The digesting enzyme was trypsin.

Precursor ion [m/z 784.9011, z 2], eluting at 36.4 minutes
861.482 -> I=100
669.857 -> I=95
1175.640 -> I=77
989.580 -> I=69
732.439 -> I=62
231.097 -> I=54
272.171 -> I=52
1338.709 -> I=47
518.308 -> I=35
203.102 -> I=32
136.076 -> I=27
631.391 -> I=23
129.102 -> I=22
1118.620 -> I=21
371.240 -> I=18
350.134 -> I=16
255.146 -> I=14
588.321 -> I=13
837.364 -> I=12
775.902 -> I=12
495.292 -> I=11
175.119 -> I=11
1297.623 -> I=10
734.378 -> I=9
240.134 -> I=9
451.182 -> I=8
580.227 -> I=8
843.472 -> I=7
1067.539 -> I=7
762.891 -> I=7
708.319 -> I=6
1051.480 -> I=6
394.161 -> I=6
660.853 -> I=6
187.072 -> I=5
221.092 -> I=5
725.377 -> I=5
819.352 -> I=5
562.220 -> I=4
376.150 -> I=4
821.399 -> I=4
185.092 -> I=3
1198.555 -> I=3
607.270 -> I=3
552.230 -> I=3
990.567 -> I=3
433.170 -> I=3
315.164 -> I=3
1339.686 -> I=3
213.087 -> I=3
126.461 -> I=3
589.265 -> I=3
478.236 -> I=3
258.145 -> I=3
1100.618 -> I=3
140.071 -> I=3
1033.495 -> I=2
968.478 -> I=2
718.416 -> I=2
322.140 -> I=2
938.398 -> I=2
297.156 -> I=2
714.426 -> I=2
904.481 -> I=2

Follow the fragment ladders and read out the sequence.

A precursor at m/z 784.9011 with charge 2+ means a neutral mass of 1567.788 Da.

y series, C-terminal end first, starting from the mass of water plus a proton (19.018):
y1 175.119: +156.101 = R
y2 272.171: +97.052 = P
y3 371.240: +99.069 = V
y4 518.308: +147.068 = F
y5 631.391: +113.083 = L/I
y6 732.439: +101.048 = T
y7 861.482: +129.043 = E
y8 989.580: +128.098 = K
y9 1118.620: +129.040 = E
y10 1175.640: +57.020 = G
y11 1338.709: +163.069 = Y
From the last y ion up to MH+: 230.09 = tentatively E + T, order unknown

Reading the b ions from the N-terminus, with a proton (1.007) as the start:
b2 231.097: +230.090 = tentatively E + T, or M + V, order unknown
b3 394.161: +163.064 = Y
b4 451.182: +57.021 = G
b5 580.227: +129.045 = E
b6 708.319: +128.092 = K
b7 837.364: +129.045 = E
b? 1198.555: +361.191 = a gap, not read here
b? 1297.623: +99.068 = V
Subtracting water and the last b ion from MH+: 253.16 = tentatively P + R, order unknown

Together the steps give <gap 230.090>YGEKETLFVPR, with each open stretch written as its mass. Mass does not tell L from I, so L stands for either.

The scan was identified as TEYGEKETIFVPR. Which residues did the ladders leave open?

TE accounts for the 230.090 gap (calc. 230.090).
Calculated mass 1567.788 Da; observed 1567.788 Da.

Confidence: firm, 99%
What each peak is:
Imm-Y: 136.076
y1: 175.119
internal GE: 187.072
a2: 203.102
b2-H2O: 213.087
internal YG: 221.092
b2: 231.097
internal EK-H2O: 240.134
y2-NH3: 255.146
internal EK: 258.145
y2: 272.171
internal GEK-H2O: 297.156
internal GEK: 315.164
internal EYG: 350.134
y3: 371.240
b3-H2O: 376.150
b3: 394.161
b4-H2O: 433.170
b4: 451.182
y8++: 495.292
y4: 518.308
a5: 552.230
b5: 580.227
y10++: 588.321
y5: 631.391
y11-H2O++: 660.853
y11++: 669.857
b6: 708.319
y6-H2O: 714.426
y12-H2O++: 725.377
y6: 732.439
y12++: 734.378
precursor-H2O++: 775.902
b7-H2O: 819.352
b7: 837.364
y7-H2O: 843.472
y7: 861.482
y8: 989.580
y9-H2O: 1100.618
y9: 1118.620
y10: 1175.640
b10: 1198.555
b11: 1297.623
y11: 1338.709